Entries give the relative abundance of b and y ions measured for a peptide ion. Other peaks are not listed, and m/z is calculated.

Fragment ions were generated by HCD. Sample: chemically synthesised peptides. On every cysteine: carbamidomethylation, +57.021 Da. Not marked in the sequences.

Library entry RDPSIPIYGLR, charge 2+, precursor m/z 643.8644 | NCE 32
175.119 32 y1
272.135 100 b2
285.156 1 b5(2+)
288.203 1 y2
333.682 6 b6(2+)
345.224 3 y3
359.716 3 y6(2+)
369.188 1 b3
390.224 1 b7(2+)
456.220 3 b4
471.756 1 b8(2+)
500.267 2 b9(2+)
508.288 4 y4
508.300 4 y9(2+)
556.809 1 b10(2+)
569.304 17 b5
621.372 1 y5
666.357 1 b6
718.425 22 y6
779.441 9 b7
831.509 2 y7
918.541 1 y8
942.504 5 b8
999.526 7 b9
1015.594 77 y9
1112.610 8 b10
1130.620 9 y10

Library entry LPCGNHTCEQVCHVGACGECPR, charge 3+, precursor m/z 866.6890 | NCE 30
175.119 3 y1
211.144 3 b2
272.172 8 y2
371.175 3 b3
432.202 9 y3
503.216 2 y9(2+)
542.239 2 b5
571.745 15 y10(2+)
599.242 9 b10(2+)
618.266 7 y5
648.777 3 b11(2+)
651.760 12 y11(2+)
679.298 3 b6
701.295 3 y12(2+)
728.792 4 b12(2+)
765.324 5 y13(2+)
778.297 15 y6
797.321 21 b13(2+)
829.845 3 y14(2+)
846.856 8 b14(2+)
849.334 12 y7
906.356 100 y8
909.861 7 y15(2+)
910.885 4 b16(2+)
940.376 2 b8
960.384 5 y16(2+)
1005.424 33 y9
1028.914 4 y17(2+)
1069.419 3 b9
1114.446 5 y19(2+)
1142.483 13 y10
1194.461 5 y20(2+)
1197.478 4 b10
1296.546 5 b11
1302.514 12 y11
1401.582 2 y12
1456.577 6 b12

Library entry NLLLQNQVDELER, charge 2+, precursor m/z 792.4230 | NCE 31
175.119 23 y1
228.134 67 b2
304.162 10 y2
341.218 85 b3
417.246 12 y3
454.302 11 b4
546.288 27 y4
661.315 25 y5
735.402 5 y12(2+)
760.384 27 y6
888.442 18 y7
1002.485 80 y8
1130.544 80 y9
1243.628 100 y10
1356.712 35 y11

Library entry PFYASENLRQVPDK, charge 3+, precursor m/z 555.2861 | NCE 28
147.113 9 y1
245.128 32 b2
262.140 2 y2
359.193 28 y3
371.714 1 y6(2+)
408.192 6 b3
428.256 1 y7(2+)
458.261 1 y4
479.229 2 b4
485.277 3 y8(2+)
539.769 1 b9(2+)
549.799 2 y9(2+)
566.261 1 b5
586.320 1 y5
593.315 16 y10(2+)
603.799 5 b10(2+)
628.833 32 y11(2+)
653.333 4 b11(2+)
695.304 1 b6
701.859 3 b12(2+)
710.365 100 y12(2+)
742.421 1 y6
759.373 2 b13(2+)
783.899 45 y13(2+)
809.346 1 b7
855.505 1 y7
969.548 1 y8
1078.532 1 b9
1098.590 1 y9
1185.622 2 y10
1206.590 1 b10
1256.659 1 y11
1305.659 1 b11